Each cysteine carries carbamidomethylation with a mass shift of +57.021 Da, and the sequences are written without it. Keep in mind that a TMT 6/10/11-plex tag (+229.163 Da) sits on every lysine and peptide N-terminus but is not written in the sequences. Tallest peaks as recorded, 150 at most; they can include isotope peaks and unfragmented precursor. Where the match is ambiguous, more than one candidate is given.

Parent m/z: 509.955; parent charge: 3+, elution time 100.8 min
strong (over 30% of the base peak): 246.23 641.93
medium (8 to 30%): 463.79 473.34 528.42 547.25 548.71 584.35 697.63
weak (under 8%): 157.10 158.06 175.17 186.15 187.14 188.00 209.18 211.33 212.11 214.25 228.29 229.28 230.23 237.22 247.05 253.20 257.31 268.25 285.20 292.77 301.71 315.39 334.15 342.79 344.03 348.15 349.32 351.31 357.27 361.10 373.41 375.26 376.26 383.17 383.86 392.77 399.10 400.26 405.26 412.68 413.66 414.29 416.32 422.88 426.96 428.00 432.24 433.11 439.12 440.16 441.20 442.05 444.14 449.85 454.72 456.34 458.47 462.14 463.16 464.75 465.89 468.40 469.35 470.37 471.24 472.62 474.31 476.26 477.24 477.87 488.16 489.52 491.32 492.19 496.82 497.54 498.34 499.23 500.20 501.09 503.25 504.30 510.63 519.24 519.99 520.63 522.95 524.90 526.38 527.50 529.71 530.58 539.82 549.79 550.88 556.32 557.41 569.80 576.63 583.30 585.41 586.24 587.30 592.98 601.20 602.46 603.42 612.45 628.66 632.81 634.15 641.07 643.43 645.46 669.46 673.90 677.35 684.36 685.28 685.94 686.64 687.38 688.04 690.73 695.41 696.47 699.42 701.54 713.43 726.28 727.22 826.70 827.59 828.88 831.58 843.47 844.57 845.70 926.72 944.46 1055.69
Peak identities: 246.23 (y2 +AR), 432.24 (y4 +AD), 547.25 (y5 +D), 684.36 (y6 +H), 342.79 (y6 2+), 831.58 (y7 +F), 416.32 (y7 2+), 472.62 (y8 2+ +I), 697.63 (b5), 844.57 (b6 +F), 491.32 (b7 2+ +H), 641.93 (b10 2+ +DAD), 463.79 (y8-H2O 2+), 548.71 (b8 2+ or y10-H2O 2+), 584.35 (b4 or b9 2+), 504.30 (precursor-H2O 3+), 433.11 (y4 isotope), 685.28 (y6 isotope), 845.70 (b6 isotope)
Putative peptide: LAGIIFHDADAR (prob. 0.99)
Mods: only the fixed ones
Molecular formula: C66[13C]4H111N18[15N]O19
Calculated mass: 1526.8408 Da
Share of listed intensity explained: 67%
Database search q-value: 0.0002
Protein: Dephospho-CoA kinase (PAPYR_2187, A0ABQ8UT23)
Residues: 373-384
Organism: Paratrimastix pyriformis
Neutral mass: 1526.843 Da
Residues whose order the peaks leave open: L1-I4, A9-D10, A11-R12

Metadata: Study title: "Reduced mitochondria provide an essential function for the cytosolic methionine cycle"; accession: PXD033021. Sample origin: Paratrimastix pyriformis. The digestion used trypsin. Acquisition: CID on Orbitrap Fusion. Fragments were measured at unit resolution, so match them within 0.5 m/z.